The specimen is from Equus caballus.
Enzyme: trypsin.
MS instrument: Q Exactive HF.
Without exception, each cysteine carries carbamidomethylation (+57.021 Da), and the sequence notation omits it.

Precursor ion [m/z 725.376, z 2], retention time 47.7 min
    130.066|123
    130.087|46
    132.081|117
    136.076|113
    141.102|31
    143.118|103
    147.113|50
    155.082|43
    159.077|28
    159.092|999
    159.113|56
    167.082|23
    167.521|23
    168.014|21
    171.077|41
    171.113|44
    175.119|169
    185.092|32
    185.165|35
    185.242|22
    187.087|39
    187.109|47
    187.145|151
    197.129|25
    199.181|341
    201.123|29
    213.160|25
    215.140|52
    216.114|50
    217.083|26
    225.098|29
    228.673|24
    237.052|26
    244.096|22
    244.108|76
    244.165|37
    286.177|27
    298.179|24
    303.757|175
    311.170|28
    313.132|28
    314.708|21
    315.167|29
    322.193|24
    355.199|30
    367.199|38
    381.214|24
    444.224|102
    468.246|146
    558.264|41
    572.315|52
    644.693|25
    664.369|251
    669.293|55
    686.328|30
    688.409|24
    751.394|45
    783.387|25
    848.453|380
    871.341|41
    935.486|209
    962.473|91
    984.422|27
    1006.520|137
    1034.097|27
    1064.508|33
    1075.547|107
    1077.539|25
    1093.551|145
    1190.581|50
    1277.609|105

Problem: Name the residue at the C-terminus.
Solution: K = lysine.

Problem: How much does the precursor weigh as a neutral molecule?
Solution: 1448.737 Da; that is (m/z − 1.00728) times 2.

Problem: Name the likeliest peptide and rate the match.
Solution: LGWSASPSPVTGYK
Posterior probability: 99%

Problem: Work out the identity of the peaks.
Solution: y1-17 130.087; imm(Y) 136.076; a2 143.118; y1 147.113; internal-SA 159.077; imm(W) 159.092; internal-SP-18 167.082; b2 171.113; internal-SP 185.092; internal-PV 197.129; internal-VT 201.123; internal-GW-28 216.114; internal-GW 244.108; internal-PVT 298.179; internal-PVTG 355.199; y3 367.199; internal-PSPV 381.214; b4 444.224; y4 468.246; y6 664.369; y7 751.394; y8 848.453; y9 935.486; y10 1006.520; y11-18 1075.547; y11 1093.551